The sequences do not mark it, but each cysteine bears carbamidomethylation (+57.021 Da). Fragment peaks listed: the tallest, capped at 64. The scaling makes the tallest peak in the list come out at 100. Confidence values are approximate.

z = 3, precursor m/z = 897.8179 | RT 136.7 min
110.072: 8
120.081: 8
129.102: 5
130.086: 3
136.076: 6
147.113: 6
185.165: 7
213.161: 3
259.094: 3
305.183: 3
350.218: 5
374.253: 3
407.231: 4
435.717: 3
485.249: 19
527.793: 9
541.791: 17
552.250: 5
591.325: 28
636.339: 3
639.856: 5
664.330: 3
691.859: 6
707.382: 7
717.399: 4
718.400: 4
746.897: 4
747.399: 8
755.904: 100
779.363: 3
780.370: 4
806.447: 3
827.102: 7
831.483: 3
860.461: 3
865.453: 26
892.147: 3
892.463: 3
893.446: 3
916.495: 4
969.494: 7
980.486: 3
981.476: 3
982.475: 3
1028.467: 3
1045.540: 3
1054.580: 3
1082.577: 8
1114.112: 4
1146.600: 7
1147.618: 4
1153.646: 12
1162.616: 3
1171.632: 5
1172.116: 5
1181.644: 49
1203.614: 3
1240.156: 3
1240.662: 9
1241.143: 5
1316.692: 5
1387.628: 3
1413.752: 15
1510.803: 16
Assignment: IVHDYRQGIVPPGLTENELWRAK - 99%
Modified residues: none | Calculated monoisotopic mass: 2690.4293 Da | Precursor error: +1.0 ppm | Bond coverage: 13 of 22 | Source protein: Sideroflexin-1 (SFXN1, Q9H9B4) | Position in protein: 50-72 | Protein's organism: Homo sapiens | Stretches of unproven order: I1-V2, Y5-G8, G13-L14, N17-W20, R21-A22
Annotation: 147.113 [y(1)], 374.253 [y(3)], 916.495 [y(7)], 1045.540 [y(8)], 1146.600 [y(9)], 1316.692 [y(11)], 1413.752 [y(12)], 707.382 [y(12)^2], 1510.803 [y(13)], 755.904 [y(13)^2], 1114.112 [y(19)^2], 1171.632 [y(20)^2], 1240.156 [y(21)^2], 827.102 [y(21)^3], 213.161 [b(2)], 350.218 [b(3)], 969.494 [b(8)], 485.249 [b(8)^2], 1082.577 [b(9)], 541.791 [b(9)^2], 1181.644 [b(10)], 591.325 [b(10)^2], 639.856 [b(11)^2], 129.102 [y(1)-18], 130.086 [y(1)-17], 746.897 [y(13)-18^2], 747.399 [y(13)-17^2], 1162.616 [y(20)-18^2], 185.165 [a(2)], 1054.580 [a(9)], 1153.646 [a(10)], 892.147 [precursor-17^3], 110.072 [imm(H)], 136.076 [imm(Y)], 1240.662 [y(21)^2 13C]

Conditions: The sample under study is from Homo sapiens. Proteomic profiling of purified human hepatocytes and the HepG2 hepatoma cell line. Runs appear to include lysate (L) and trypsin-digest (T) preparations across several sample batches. Sample conditions: method: Q Exactive, LC-MS/MS. The proteins had been digested by trypsin. The peptide ions were fragmented by HCD.